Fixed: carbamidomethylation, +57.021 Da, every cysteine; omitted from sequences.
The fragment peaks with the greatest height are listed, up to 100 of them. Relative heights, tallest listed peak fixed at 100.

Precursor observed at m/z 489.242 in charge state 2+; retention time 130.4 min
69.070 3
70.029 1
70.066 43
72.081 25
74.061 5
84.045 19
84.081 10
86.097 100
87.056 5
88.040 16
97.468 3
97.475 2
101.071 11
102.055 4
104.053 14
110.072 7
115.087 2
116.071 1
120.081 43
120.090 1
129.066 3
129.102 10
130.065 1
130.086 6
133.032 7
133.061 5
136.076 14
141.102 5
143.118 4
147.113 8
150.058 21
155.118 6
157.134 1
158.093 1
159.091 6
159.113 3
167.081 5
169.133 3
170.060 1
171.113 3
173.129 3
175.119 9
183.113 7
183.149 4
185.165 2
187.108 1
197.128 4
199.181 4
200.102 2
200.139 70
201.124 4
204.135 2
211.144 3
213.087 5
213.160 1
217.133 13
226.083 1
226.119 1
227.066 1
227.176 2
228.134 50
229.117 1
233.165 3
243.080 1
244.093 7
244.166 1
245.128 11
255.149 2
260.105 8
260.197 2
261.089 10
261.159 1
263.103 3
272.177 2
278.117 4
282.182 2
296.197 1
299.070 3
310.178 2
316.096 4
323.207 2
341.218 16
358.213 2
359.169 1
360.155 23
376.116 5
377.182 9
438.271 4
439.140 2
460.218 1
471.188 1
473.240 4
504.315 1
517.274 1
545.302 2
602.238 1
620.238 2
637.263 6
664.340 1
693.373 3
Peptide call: GGYVEMPPK, 95%
Calculated mass: 976.4688 Da | Share of listed intensity explained: 27% | Backbone bonds with an ion: 5 of 8 | Organism: Mus musculus | Residues whose order the peaks leave open: G1-Y3, E5-M6
Matched peaks:
- 147.11: y(1)
- 244.17: y(2)
- 341.22: y(3)
- 278.12: b(3)
- 377.18: b(4)
- 637.26: b(6)
- 129.10: y(1)-H2O
- 130.09: y(1)-NH3
- 323.21: y(3)-H2O
- 260.11: b(3)-H2O
- 359.17: b(4)-H2O
- 87.06: a(2)
- 70.07: Imm-P
- 72.08: Imm-V
- 84.05: Imm-E-H2O
- 84.08: Imm-K-NH3
- 102.06: Imm-E
- 104.05: Imm-M
- 136.08: Imm-Y

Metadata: Biological source: Mus musculus. For digestion, trypsin was used. Tandem mass spectra were obtained on Q Exactive Plus by means of HCD fragmentation.